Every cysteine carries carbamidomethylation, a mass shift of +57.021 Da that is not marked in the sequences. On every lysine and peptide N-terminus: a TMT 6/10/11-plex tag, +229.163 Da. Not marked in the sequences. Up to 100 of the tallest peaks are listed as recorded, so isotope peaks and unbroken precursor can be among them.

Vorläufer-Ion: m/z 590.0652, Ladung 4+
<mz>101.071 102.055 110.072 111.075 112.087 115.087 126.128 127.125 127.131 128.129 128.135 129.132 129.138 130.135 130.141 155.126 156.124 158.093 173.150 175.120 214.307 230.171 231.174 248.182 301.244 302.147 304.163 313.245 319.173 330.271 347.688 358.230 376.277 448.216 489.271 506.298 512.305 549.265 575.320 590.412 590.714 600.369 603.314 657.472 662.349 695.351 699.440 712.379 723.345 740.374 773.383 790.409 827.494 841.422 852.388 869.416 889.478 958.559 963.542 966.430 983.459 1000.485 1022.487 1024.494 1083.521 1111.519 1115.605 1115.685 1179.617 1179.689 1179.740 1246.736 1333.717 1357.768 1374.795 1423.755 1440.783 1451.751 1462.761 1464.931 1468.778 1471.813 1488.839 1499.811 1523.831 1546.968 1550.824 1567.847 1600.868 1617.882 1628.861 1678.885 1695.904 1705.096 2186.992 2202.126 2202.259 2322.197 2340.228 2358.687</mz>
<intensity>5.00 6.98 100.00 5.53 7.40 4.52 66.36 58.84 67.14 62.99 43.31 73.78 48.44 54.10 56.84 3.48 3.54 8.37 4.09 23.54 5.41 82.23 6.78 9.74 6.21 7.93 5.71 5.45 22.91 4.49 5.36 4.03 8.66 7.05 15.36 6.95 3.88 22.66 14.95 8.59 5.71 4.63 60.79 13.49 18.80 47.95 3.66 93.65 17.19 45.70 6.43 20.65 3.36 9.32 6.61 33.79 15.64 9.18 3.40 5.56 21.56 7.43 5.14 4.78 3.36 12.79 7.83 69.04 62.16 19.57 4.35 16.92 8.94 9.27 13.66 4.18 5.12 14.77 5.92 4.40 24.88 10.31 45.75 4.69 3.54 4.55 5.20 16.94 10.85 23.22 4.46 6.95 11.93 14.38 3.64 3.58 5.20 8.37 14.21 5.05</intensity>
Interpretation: VCNHENQKVQLTEGSR
Match confidence: high
Chemical formula: C92[13C]8H167N29[15N]2O32S
Explained intensity: 77%
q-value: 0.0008
Source protein: Protein diaphanous homolog 3 (DIAPH3, Q9NSV4)
Residues: 1103-1118
Organism: Homo sapiens
Precursor neutral mass: 2356.232 Da
Order not shown by the fragments: V1-C2, G14-S15
Fragment ions: [(101.07, "imm Q"), (102.06, "imm E"), (110.07, "imm H"), (111.08, "imm H isotope"), (112.09, "imm R-NH3"), (126.13, "reporter ion"), (127.13, "reporter ion"), (127.13, "reporter ion"), (128.13, "reporter ion"), (128.14, "reporter ion"), (129.13, "reporter ion"), (129.14, "reporter ion"), (130.14, "reporter ion"), (130.14, "reporter ion"), (158.09, "y1-NH3"), (175.12, "y1"), (230.17, "tag ion"), (231.17, "tag ion isotope"), (301.24, "a1"), (302.15, "y3-NH3"), (319.17, "y3"), (448.22, "y4"), (489.27, "b2"), (549.27, "y5"), (575.32, "a3"), (600.37, "int(NQK)"), (603.31, "b3"), (662.35, "y6"), (699.44, "int(NQKV)"), (712.38, "a4"), (723.35, "b4-NH3"), (740.37, "b4"), (773.38, "y7-NH3"), (790.41, "y7"), (841.42, "a5"), (852.39, "b5-NH3"), (869.42, "b5"), (889.48, "y8"), (966.43, "b6-NH3"), (983.46, "b6"), (1083.52, "a7"), (1111.52, "b7"), (1246.74, "y9"), (1357.77, "y10-NH3"), (1374.80, "y10"), (1440.78, "a8"), (1451.75, "b8-NH3"), (1468.78, "b8"), (1471.81, "y11-NH3"), (1488.84, "y11"), (1550.82, "b9-NH3"), (1567.85, "b9"), (1600.87, "y12-NH3"), (1617.88, "y12"), (1678.89, "b10-NH3"), (1695.90, "b10")]

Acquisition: The sample derives from Homo sapiens. The sample: strain: iPSC line with NKX2-1 GFP and SFTPC tdTomato reporters; material: iPSC-derived alveolar epithelial type 2 cells; genotype: doxycycline-inducible KRAS G12D in AAVS1; extract: whole proteome; tmt mix: doxycycline vs vehicle. Peptides were produced with trypsin as the protease. MS instrument: Q Exactive HF-X. Where isotope peaks gave a fragment's charge, it was converted to its singly charged m/z.